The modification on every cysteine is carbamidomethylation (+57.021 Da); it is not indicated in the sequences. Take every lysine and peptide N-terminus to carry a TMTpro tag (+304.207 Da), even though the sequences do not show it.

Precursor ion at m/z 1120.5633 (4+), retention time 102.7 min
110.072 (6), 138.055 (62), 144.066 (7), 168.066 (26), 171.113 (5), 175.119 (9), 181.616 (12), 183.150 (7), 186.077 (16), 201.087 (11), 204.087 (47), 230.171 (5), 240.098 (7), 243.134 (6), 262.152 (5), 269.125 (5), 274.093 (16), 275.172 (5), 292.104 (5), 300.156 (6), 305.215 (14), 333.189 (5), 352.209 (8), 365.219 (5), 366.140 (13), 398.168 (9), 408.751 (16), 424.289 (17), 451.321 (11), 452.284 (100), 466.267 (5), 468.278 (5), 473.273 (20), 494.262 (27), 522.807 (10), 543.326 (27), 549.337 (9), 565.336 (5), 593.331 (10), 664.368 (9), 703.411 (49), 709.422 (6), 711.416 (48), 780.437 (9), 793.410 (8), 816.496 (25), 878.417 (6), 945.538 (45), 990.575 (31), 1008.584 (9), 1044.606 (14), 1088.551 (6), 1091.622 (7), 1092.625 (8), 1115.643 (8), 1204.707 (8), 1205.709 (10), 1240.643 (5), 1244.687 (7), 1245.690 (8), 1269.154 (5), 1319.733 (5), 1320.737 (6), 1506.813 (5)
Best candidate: FPPGLEVAEQSSGELGPGNEPAAHSLWDLTPLS(+79.97)PAPLASR (confidence 90%)
Chemical formula: C191[13C]7H306N49[15N]2O65P | Theoretical neutral mass: 4478.2120 Da | Precursor error: +2.7 ppm | Intensity explained: 62% | Bond coverage: 15 of 39 | Organism: Mus musculus | Measured neutral mass: 4478.224 Da
Annotation: 110.072 -> immonium H, 171.113 -> internal GL, 175.119 -> y1, 201.087 -> internal AE, 243.134 -> internal LE, 262.152 -> y2, 269.125 -> internal PGN, 300.156 -> internal GLE, 305.215 -> tag ion, 333.189 -> y3, 365.219 -> internal PPGL, 398.168 -> internal PGNE, 424.289 -> a1, 452.284 -> b1, 494.262 -> internal PPGLE, 543.326 -> y5, 549.337 -> b2, 593.331 -> internal PPGLEV, 703.411 -> b4, 711.416 -> y7, 780.437 -> y8-H3PO4, 816.496 -> b5, 878.417 -> y8, 945.538 -> b6, 990.575 -> y10-H3PO4, 1044.606 -> b7, 1088.551 -> y10, 1091.622 -> y11-H3PO4, 1092.625 -> y11-H3PO4 isotope, 1115.643 -> b8, 1204.707 -> y12-H3PO4, 1205.709 -> y12-H3PO4 isotope, 1244.687 -> b9, 1245.690 -> b9 isotope, 1319.733 -> y13-H3PO4, 1320.737 -> y13-H3PO4 isotope

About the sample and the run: The sample is from Mus musculus. The peptides result from digestion with trypsin. Fragmentation technique: HCD.